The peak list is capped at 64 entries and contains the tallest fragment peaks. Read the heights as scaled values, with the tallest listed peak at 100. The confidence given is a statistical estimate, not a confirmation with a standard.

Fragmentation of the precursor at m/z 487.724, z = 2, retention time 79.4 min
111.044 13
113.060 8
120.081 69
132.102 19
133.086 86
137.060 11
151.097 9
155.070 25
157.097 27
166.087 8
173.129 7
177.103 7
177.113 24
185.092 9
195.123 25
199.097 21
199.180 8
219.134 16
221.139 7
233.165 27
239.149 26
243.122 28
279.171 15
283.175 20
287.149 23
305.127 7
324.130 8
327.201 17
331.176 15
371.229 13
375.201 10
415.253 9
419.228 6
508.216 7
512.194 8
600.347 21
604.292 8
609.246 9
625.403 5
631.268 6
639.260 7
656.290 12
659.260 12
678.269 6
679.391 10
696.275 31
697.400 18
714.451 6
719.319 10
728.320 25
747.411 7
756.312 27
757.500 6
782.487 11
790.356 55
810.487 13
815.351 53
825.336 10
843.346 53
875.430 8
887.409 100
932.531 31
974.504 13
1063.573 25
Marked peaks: 132.102 y1; 279.171 y2; 604.292 y5; 719.319 y6; 790.356 y7; 887.409 y8; 185.092 b2; 508.216 b5; 639.260 b6; 696.275 b7; 843.346 b8; 678.269 b7-18; 825.336 b8-18; 157.097 a2; 815.351 a8; 324.130 internal-ADH; 609.246 internal-PADHMG; 120.081 immonium F
ID: SPADHMGFL (99%)
PTMs: none
Formula: C43H63N11O13S
Monoisotopic mass: 973.4328 Da
Intensity explained: 40%
Bond coverage: 8 of 8
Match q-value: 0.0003
From protein: Sesquipedalian-2 (PHETA2, Q6ICB4)
Protein positions: 16-24
Organism: Homo sapiens
Precursor neutral mass: 973.433 Da

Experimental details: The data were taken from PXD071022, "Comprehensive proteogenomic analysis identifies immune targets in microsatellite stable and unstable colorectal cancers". The biological material was derived from Homo sapiens. HLA class I immunopeptidomics of primary colorectal tumours was combined with matched RNA-seq. The aim was to find tumour-associated and aberrantly expressed tumour-specific antigens, and to test whether microsatellite-stable tumours are antigen poor compared with microsatellite-unstable ones. Each tumour gave one immunoprecipitation, injected twice. Experimental condition: material: primary tumor tissue (colon); clinical group: colorectal adenocarcinoma; extract: HLA class I peptides (W6/32 immunoprecipitation). Measurement was carried out with no protease digestion. The data come from Orbitrap Ascend.